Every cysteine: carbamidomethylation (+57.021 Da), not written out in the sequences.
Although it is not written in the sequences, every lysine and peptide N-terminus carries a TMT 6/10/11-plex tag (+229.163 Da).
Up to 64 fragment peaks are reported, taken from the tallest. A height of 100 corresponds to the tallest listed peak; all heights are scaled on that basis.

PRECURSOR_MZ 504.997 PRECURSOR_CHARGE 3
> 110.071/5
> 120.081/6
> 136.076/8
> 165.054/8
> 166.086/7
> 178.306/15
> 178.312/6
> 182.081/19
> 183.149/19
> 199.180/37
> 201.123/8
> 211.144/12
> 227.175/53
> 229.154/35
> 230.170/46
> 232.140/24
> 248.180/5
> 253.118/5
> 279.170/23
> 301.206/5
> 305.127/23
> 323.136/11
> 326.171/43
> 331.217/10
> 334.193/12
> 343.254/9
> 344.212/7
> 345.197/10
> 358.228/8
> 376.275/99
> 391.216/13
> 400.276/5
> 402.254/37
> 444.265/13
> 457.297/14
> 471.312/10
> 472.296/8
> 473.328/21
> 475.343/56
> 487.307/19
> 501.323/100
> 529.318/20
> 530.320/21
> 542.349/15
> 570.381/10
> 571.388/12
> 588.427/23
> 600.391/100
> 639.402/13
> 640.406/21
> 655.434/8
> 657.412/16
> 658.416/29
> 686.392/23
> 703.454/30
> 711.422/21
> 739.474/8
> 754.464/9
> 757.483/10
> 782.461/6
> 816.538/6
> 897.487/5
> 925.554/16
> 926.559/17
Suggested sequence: TAVVPLDLVK (99%)
Calculated mass: 1511.9693 Da; Matched intensity: 47%; Neutral mass: 1511.969 Da; Residues whose order the peaks leave open: none
Explained peaks:
mz,ion
230.17,cleaved tag
326.17,int PLD
331.22,b1
376.28,y1
402.25,b2
457.30,y6++
473.33,a3
475.34,y2
501.32,b3
588.43,y3
600.39,b4
703.45,y4
816.54,y5
925.55,b7
926.56,b7 isotope

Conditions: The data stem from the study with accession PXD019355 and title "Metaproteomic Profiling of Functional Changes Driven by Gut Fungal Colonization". Sample from Mus musculus. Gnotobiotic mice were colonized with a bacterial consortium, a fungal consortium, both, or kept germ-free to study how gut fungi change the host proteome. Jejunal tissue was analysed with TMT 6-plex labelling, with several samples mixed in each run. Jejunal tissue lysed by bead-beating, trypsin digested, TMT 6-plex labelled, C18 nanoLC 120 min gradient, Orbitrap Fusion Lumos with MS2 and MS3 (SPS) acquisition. The sample: material: jejunal tissue. enzyme=trypsin. Setup: Orbitrap Fusion Lumos, HCD.